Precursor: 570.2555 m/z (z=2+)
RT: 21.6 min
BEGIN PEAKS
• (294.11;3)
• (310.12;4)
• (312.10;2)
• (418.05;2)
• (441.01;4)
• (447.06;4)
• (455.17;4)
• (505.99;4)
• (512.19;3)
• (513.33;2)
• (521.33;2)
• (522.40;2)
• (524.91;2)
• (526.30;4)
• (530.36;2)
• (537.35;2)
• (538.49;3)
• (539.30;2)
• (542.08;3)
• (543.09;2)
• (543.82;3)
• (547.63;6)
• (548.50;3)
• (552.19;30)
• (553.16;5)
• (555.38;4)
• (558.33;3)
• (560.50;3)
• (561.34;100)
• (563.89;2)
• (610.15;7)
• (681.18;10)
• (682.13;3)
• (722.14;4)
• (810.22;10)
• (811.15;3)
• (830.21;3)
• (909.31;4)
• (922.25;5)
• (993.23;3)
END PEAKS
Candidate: ETVEAYHM(diox)K
Estimated confidence: 90%
PTMs: dioxidation on M8
Elemental formula: C48H74N12O18S
Calculated mass: 1138.4965 Da
Intensity explained: 60%
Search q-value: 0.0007
Source protein: UTP--glucose-1-phosphate uridylyltransferase (galU, P0AEP5)
Residues: 252-260
Taxon: Escherichia coli
Neutral mass: 1138.496 Da
Order not shown by the fragments: E1-T2, M8-K9
What each peak is:
y2+	310.12
b3-H2O+	312.10
b4-H2O+	441.01
y3+	447.06
y7++	455.17
b5-H2O+	512.19
precursor-H2O++	561.34
y4+	610.15
y5+	681.18
y5+ 13C	682.13
y6+	810.22
y6+ 13C	811.15
b7+	830.21
y7+	909.31

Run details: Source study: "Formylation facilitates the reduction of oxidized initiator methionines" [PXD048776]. Sample species: Escherichia coli. Experimental condition: method: C18 nanoLC, Orbitrap Fusion Lumos, positive mode, DDA CID. Enzyme: trypsin. Precursors were fragmented using CID. Fragment tolerance: 0.5 m/z.